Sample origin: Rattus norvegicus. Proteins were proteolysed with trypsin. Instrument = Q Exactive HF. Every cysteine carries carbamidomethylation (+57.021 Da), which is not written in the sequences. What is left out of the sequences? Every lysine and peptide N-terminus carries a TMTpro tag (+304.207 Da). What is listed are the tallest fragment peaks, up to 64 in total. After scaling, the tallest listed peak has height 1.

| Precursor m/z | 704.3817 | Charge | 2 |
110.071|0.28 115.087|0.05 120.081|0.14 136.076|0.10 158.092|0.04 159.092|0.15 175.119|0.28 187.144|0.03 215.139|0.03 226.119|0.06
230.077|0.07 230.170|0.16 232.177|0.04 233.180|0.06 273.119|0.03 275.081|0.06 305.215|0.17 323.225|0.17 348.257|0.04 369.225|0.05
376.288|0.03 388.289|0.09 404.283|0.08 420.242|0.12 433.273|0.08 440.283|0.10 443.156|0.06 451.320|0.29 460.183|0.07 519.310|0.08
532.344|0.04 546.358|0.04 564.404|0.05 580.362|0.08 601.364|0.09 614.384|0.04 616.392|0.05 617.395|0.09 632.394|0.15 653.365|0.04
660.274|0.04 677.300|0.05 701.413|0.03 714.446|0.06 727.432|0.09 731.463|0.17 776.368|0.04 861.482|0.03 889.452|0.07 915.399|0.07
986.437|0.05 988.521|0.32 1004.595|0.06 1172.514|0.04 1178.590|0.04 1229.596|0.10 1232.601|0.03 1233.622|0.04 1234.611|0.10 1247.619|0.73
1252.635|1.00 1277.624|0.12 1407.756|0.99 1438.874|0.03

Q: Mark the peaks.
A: y1 175.119; y5 677.300; y6 776.368; y7 889.452; y8 988.521; b1 420.242; b2 519.310; b3 632.394; b4 731.463; y1-NH3 158.092; y2-NH3 273.119; y5-NH3 660.274; b3-H2O 614.384; precursor 1407.756; imm(W) 159.092; cleaved tag 305.215

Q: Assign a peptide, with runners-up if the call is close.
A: DVLVWSNDR, firm